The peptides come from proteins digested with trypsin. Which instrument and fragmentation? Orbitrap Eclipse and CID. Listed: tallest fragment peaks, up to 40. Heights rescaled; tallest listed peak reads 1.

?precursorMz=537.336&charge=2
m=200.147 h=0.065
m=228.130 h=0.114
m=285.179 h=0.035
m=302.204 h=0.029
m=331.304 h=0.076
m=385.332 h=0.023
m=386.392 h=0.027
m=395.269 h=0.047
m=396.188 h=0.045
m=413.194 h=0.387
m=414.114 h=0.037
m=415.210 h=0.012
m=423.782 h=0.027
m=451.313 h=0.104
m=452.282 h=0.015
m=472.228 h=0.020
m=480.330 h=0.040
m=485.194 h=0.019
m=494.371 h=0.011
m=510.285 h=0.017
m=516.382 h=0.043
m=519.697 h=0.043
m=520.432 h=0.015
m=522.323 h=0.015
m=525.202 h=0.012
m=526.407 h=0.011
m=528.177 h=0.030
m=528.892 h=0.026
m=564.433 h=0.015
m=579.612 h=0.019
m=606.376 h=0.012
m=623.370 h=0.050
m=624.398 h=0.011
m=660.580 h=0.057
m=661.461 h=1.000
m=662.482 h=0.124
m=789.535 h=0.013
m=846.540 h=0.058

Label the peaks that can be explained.
y1 +K[+304.2071] = 451.31, y2 +I = 564.43, y3 +P = 661.46, y4 +Q = 789.54, y4++ = 395.27, y5 +G = 846.54, y5++ = 423.78, y6++ +L = 480.33, b2 +NL = 228.13, b5 +GQP = 510.29, b6 +I = 623.37, b4-NH3 = 396.19, a2 = 200.15

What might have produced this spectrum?
  NLGQPIK[+304.2071] (99%)

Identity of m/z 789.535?
The signal at m/z 789.535 is annotated y4: the last 4 residues (QPIK), charge 1+.

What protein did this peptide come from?
Heat shock 70 kDa protein 4 (HSPA4, P34932), residues 680 to 686.

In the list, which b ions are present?
b2, b5 and b6.

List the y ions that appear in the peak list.
y1, y2, y3, y4, y5 and y6.